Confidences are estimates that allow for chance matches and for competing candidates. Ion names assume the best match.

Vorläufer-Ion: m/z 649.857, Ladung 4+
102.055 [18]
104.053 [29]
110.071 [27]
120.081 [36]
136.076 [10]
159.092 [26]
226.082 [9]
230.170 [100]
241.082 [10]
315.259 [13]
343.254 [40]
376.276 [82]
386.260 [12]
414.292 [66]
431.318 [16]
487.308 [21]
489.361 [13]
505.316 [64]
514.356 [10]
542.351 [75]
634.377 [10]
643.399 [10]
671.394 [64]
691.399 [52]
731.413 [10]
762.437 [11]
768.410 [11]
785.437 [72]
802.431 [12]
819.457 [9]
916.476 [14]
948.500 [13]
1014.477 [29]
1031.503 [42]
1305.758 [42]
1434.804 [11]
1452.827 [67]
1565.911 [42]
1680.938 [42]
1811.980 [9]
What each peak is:
ion	m/z
y1 +K(+229.16)	376.276
y2 +E	505.316
y3 +W	691.399
y4 +Q	819.457
y5 +E	948.500
y6 +K(+229.16)	1305.758
y7 +F	1452.827
y8 +L	1565.911
y9 +D	1680.938
y10 +M	1811.980
b1 +(+229.16)-L	343.254
b2 +A	414.292
b3 +Q	542.351
b4 +E	671.394
b5 +N	785.437
b6 +M	916.476
b7 +D	1031.503
y2-H2O	487.308
y4-NH3	802.431
y7-H2O	1434.804
b5-NH3	768.410
b7-NH3	1014.477
a1	315.259
a3	514.356
a4	643.399
internal-FK(+229.16)E	634.377
internal-FK(+229.16)EQ	762.437
imm. E	102.055
imm. M	104.053
imm. F	120.081
imm. W	159.092
intact tag	230.170
Top hit: (+229.16)-LAQENMDLFK(+229.16)EQWEK(+229.16), probability 99%
PTMs: a TMT 6/10/11-plex tag on the N-terminus, a TMT 6/10/11-plex tag on K10 and a TMT 6/10/11-plex tag on K15; Intensity explained: 91%; Bonds covered: 14 of 14; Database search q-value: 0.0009; Protein: Catenin alpha-1 (CTNNA1, P35221); Position in protein: 479-493; Observed mass: 2595.399 Da

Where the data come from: The sample derives from Homo sapiens. Sample details: material: esophageal biopsy; multiplexed: Barrett's esophagus, paired adjacent normal and non-Barrett's control biopsies. For digestion, trypsin was used. What were the spectra measured on? Q Exactive HF-X. Charge deconvolution was applied to those fragments whose charge was readable.